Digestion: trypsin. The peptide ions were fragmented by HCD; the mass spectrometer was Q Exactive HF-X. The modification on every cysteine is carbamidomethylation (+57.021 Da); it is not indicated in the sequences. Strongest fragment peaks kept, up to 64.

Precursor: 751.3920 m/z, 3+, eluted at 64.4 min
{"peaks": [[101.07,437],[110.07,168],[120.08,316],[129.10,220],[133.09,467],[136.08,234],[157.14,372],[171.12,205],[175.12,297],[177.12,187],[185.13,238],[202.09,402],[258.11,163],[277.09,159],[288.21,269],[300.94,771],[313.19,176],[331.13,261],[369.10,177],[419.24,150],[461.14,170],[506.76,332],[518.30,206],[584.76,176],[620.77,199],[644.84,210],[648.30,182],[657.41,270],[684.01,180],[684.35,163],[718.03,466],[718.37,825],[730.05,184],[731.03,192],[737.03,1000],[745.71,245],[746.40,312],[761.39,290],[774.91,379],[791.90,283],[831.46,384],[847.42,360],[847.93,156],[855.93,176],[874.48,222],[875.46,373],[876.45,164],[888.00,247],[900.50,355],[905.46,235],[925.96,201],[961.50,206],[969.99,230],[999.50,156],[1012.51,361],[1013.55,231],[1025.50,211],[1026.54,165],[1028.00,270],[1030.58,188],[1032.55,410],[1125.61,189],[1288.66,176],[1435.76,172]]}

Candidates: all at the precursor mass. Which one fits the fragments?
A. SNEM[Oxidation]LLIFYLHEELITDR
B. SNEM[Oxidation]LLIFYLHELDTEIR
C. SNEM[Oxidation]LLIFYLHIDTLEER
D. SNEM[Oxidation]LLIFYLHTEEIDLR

B
Matching b and y ions: 14 for A, 16 for B, 13 for C and 14 for D.

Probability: 99%
Assignments:
ion	m/z
y11^2	718.37
b2	202.09
y13^2	831.46
y12^2	774.91
y7	875.46
y8	1012.51
b8-CH4SO	900.50
y8^2	506.76
imm(F)	120.08
y6	746.40
y1	175.12
y2	288.21
b3	331.13
y14^2	888.00
precursor-NH3^3	745.71
imm(Y)	136.08
y10^2	644.84
y4	518.30
y15^2	961.50
y9	1125.61
precursor-CH4SO^3	730.05
y10	1288.66
y11	1435.76
b4-NH3	461.14
imm(H)	110.07